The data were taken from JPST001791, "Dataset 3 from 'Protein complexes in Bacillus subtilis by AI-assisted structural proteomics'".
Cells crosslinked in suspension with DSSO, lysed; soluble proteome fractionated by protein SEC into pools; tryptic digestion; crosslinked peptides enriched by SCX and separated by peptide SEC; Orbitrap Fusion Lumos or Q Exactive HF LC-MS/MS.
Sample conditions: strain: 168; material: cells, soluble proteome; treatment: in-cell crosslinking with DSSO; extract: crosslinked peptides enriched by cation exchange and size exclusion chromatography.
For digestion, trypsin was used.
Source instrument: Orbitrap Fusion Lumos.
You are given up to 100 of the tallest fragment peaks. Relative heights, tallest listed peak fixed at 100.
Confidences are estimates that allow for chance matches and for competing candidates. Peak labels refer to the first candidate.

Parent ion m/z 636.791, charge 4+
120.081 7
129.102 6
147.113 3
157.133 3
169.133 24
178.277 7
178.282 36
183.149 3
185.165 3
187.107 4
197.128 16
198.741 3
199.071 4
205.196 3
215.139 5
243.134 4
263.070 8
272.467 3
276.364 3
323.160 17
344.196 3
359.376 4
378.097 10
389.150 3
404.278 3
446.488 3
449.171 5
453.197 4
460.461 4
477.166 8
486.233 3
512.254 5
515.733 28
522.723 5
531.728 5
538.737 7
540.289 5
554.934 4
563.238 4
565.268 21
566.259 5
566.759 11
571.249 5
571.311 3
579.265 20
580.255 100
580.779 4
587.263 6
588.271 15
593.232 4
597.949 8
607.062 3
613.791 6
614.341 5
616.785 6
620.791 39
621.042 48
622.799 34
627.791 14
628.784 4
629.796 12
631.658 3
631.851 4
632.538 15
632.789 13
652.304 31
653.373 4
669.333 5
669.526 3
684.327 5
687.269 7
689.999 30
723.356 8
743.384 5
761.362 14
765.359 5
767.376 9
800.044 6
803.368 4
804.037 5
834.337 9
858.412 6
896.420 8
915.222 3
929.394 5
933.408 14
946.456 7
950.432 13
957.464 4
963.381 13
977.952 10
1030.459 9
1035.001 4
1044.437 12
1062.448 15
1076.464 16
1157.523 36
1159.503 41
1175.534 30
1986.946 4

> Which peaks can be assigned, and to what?
m/z 540.29: y4
m/z 653.37: y5
m/z 629.80: y11 2+
m/z 767.38: y13 2+
m/z 554.93: y14 3+
m/z 896.42: y15 2+
m/z 597.95: y15 3+
m/z 977.95: y16 2+
m/z 652.30: y16 3+
m/z 690.00: y17 3+
m/z 761.36: y19 3+
m/z 263.07: b2
m/z 378.10: b3
m/z 477.17: b4
m/z 620.79: y11-H2O 2+
m/z 199.07: b2-CH4SO
m/z 1062.45: b18-H2O 2+
m/z 449.17: a4
m/z 632.54: precursor-NH3 4+
m/z 120.08: F immonium
m/z 632.79: precursor-NH3 4+ 13C

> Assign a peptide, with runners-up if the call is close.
{"M[+15.9949]DDVIYEEFKGTGNM[+15.9949]ELHLDR": 0.98}